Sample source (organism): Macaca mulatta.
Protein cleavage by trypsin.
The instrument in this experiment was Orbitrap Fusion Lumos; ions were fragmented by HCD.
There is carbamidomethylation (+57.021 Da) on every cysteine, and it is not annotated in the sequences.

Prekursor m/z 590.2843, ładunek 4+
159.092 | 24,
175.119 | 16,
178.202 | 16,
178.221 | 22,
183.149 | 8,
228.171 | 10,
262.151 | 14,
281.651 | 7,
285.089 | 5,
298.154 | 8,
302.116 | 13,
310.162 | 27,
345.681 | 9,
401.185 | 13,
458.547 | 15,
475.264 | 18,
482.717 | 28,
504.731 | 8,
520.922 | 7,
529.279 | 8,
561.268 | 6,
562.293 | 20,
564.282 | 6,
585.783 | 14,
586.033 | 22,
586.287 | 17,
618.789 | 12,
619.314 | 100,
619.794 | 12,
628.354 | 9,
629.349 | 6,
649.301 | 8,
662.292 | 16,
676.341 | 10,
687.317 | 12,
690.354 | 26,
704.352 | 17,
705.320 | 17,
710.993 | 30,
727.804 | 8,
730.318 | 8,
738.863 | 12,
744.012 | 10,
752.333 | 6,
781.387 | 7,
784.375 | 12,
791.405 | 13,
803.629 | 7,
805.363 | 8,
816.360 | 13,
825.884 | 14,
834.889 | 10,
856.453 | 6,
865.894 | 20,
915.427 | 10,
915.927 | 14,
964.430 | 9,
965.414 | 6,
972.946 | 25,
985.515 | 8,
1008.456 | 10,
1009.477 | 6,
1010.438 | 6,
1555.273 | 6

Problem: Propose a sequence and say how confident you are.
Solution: KVWDVVEEHDIGCTAGSGKDR
Estimated probability: 0.99

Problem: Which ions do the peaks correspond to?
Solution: 619.31 y6 | 710.99 y19^3+ | 310.16 y6^2+ | 690.35 y7 | 972.95 y18^2+ | 159.09 y4^3+ | 586.03 p-NH3^4+ | 865.89 y16^2+ | 562.29 y5 | 475.26 y4 | 586.29 p-NH3^4+ 13C | 704.35 b12^2+ | 175.12 y1 | 458.55 y13^3+ | 825.88 b14-H2O^2+ | 585.78 p-H2O^4+ | 915.93 y17^2+ 13C | 302.12 int. WD | 816.36 y15^2+ | 791.41 y8 | 401.19 int. VWD | 618.79 y12^2+ | 687.32 y13^2+ | 784.38 b13^2+ | 915.43 y17^2+ | 228.17 b2 | 1008.46 y10 | 834.89 b14^2+ | 744.01 y20^3+ | 964.43 y18-NH3^2+ | 345.68 y7^2+ | 628.35 b5 | 504.73 y10^2+ | 985.52 b8 | 529.28 b4 | 281.65 y5^2+ | 561.27 y11^2+ | 856.45 b7

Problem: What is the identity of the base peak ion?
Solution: At m/z 619.314 the ion is y6, which denotes the last 6 residues (GSGKDR), charge 1+.